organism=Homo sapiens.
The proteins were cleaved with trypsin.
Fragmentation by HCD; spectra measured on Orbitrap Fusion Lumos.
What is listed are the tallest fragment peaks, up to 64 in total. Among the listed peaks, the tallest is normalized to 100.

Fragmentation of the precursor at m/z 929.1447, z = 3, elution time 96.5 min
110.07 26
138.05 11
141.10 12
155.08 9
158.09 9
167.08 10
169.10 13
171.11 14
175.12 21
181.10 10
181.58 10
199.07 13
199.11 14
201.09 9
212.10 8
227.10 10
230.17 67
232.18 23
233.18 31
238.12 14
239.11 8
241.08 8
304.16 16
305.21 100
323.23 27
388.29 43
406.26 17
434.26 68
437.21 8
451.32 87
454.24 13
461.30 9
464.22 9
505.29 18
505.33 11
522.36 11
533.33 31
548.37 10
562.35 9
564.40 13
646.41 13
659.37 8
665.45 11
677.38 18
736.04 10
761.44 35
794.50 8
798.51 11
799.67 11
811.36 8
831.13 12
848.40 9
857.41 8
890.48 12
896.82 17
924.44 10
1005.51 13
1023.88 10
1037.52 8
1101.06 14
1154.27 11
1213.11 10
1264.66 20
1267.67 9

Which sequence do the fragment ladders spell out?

Given a precursor m/z of 929.1447 and a charge of 3+, the neutral mass equals 2784.412 Da.

For the y series, read from the C-terminus and start from water plus a proton (19.018):
y1 451.32: +432.30 = K(+304.21)
y2 564.40: +113.08 = L/I
y3 665.45: +101.05 = T
y4 794.50: +129.05 = E
Gap from the last y ion to MH+: 1990.92 = unidentified residues

b ladder as read from the N-terminus, with a proton (1.007) as the base:
b1 434.26: +433.25 = E with the terminal +304.21
b2 533.33: +99.07 = V
b3 646.41: +113.08 = L/I
b4 761.44: +115.03 = D
b5 890.48: +129.04 = E
b6 1005.51: +115.03 = D

Across the two ladders, b 1005.51 to the complement of y 794.50: 986.42 = unidentified residues

These singly charged ions give only part of the sequence: (+304.21)-EVLDED<gap 986.42>ETLK(+304.21). L = Leu or Ile.

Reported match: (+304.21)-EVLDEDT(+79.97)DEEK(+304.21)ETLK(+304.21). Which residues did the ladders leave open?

T(+79.97)DEEK(+304.21) accounts for the 986.42 gap (calc. 986.428).
Peptide mass: 2784.414 Da (calculated).

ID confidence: 99%
Peaks accounted for:
- cleaved tag, 305.21
- a1, 406.26
- b1, 434.26
- y1, 451.32
- a2, 505.33
- b2, 533.33
- y2, 564.40
- b3, 646.41
- y3, 665.45
- b4, 761.44
- y4, 794.50
- b5, 890.48
- b6, 1005.51